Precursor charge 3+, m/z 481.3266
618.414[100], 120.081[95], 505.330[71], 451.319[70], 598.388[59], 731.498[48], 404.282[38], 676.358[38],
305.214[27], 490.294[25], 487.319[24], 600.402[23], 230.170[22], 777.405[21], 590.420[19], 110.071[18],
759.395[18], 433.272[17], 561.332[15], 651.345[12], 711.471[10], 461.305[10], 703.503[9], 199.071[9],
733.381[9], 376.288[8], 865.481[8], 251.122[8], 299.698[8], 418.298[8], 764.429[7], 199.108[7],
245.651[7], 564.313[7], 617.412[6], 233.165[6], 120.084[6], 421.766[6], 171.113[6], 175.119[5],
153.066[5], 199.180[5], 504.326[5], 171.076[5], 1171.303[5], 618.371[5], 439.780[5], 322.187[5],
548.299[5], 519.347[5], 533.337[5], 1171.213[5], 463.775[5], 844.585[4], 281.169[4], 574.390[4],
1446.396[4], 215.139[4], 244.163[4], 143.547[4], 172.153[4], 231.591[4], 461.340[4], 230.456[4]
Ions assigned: 120.081 [immonium F] | 215.139 [TL internal] | 299.698 [y2^2] | 305.214 [whole tag] | 376.288 [a1] | 404.282 [b1] | 451.319 [y1] | 487.319 [b2-H2O] | 505.330 [b2] | 590.420 [a3] | 598.388 [y2] | 600.402 [b3-H2O] | 618.414 [b3] | 703.503 [a4] | 711.471 [y3] | 731.498 [b4] | 844.585 [b5]
Candidates, best first:
  (tmtpro)-VTLLLFK(tmtpro)	80%
  (tmtpro)-VTLIIFK(tmtpro)	15%
The I/L forms fit the peaks equally well.
Neutral mass: 1440.958 Da

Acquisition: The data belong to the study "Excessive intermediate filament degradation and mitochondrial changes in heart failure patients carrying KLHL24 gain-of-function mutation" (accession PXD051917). Source organism: Homo sapiens. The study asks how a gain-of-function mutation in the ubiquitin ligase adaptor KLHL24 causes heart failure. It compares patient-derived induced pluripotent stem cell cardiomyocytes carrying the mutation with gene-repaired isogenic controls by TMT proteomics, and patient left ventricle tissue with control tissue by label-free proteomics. Enzymatic digestion was performed using trypsin. The peptide ions were fragmented by HCD; the mass spectrometer was Orbitrap Exploris 480.